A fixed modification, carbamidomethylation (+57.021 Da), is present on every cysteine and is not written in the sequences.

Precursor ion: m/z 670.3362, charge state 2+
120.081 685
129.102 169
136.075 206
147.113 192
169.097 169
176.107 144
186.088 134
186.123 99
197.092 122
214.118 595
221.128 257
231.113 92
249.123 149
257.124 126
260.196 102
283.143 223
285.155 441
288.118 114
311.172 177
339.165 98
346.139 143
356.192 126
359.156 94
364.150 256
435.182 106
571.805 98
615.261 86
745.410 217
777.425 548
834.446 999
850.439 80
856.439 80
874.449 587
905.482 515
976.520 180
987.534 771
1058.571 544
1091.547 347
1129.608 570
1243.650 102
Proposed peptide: FTDAAGPAAYVTR, fairly high
Molecular formula: C60H90N16O19
Mass error: +0.8 ppm
Matched intensity: 45%
Bonds covered: 5 of 12
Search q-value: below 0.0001
Order not shown by the fragments: F1-T2, P7-R13
What each peak is: [(120.08, "F immonium"), (136.08, "Y immonium"), (169.10, "int. PA"), (221.13, "a2"), (231.11, "b2-H2O"), (249.12, "b2"), (288.12, "int. TDA"), (346.14, "b3-H2O"), (359.16, "int. TDAA"), (364.15, "b3"), (435.18, "b4"), (777.43, "y7"), (834.45, "y8"), (905.48, "y9"), (976.52, "y10"), (1091.55, "y11")]

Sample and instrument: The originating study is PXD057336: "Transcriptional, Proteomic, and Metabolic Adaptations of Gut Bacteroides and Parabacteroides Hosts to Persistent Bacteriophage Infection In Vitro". Proteolysis was carried out with trypsin. The measurements used Orbitrap Exploris 480 as the mass spectrometer and HCD for fragmentation.